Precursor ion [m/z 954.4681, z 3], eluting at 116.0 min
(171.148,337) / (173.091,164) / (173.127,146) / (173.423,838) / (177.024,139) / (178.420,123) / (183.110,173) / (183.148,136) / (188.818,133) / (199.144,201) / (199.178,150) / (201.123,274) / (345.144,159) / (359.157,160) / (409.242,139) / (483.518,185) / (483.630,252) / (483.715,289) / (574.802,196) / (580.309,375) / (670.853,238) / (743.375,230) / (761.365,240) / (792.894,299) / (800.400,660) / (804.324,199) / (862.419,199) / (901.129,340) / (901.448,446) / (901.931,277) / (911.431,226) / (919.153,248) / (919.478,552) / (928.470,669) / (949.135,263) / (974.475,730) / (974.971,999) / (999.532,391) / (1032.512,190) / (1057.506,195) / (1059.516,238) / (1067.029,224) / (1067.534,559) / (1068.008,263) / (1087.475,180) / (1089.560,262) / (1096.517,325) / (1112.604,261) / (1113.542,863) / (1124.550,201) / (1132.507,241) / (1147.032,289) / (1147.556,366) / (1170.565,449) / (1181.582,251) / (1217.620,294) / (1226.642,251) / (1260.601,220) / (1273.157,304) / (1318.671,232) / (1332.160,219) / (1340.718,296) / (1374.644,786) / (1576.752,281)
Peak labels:
580.309 → y5
743.375 → y6 +Y
800.400 → y7 +G
928.470 → y8 +Q
1113.542 → y10 +GQ
1260.601 → y11 +F
1374.644 → y13 +GG
761.365 → y14^2 +F
201.123 → b2 +VT
999.532 → b9
1112.604 → b10 +L
1226.642 → b11 +N
1340.718 → b12 +N
670.853 → b12^2
911.431 → y8-NH3
1096.517 → y10-NH3
183.110 → b2-H2O
792.894 → b15-NH3^2
173.127 → a2
Best candidate: VTASQIRQDLNNFGGFGQQGYGYNVK [90%]
Theoretical neutral mass: 2860.3893 Da | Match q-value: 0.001 | Precursor neutral mass: 2860.382 Da | Stretches of unproven order: V1-T2, A3-D9, G17-Q18, G22-K26

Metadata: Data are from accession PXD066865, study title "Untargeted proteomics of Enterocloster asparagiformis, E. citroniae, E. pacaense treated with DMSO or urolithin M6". Cleavage enzyme: trypsin. Which instrument? Orbitrap Fusion.